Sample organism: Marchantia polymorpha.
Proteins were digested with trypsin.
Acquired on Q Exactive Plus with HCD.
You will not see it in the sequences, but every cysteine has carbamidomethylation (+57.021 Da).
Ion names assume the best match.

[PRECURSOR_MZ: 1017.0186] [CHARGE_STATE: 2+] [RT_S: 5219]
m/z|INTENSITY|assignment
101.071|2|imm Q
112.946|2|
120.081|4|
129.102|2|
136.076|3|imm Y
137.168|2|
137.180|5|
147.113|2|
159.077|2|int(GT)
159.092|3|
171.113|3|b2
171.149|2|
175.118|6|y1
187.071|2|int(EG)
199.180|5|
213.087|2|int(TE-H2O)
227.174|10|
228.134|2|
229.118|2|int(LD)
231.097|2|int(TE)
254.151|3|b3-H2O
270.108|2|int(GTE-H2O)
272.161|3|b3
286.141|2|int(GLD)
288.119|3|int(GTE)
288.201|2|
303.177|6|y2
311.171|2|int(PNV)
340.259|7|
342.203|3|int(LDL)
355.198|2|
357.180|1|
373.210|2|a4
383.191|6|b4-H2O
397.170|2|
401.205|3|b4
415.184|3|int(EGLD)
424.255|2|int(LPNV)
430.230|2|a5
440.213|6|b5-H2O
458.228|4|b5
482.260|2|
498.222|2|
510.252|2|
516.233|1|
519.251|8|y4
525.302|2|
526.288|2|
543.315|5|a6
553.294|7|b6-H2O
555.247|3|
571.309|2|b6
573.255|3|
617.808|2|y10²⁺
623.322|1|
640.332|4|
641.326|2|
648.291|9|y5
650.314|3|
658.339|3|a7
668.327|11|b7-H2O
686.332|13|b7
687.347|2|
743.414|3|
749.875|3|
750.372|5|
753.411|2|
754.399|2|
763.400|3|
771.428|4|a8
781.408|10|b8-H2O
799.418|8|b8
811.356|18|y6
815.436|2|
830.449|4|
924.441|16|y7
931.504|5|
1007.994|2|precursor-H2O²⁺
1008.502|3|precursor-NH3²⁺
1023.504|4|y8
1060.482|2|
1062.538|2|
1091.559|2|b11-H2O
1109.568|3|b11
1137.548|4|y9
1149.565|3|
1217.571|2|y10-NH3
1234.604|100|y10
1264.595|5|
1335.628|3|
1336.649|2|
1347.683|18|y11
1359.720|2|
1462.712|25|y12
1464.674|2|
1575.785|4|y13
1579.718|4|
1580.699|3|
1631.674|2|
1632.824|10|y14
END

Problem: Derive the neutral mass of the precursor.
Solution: By the relation M = (m/z − 1.00728) × 2, M is 2032.023 Da.

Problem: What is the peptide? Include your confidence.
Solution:
1) LGTEGLDLPNVIYESEQR: fairly high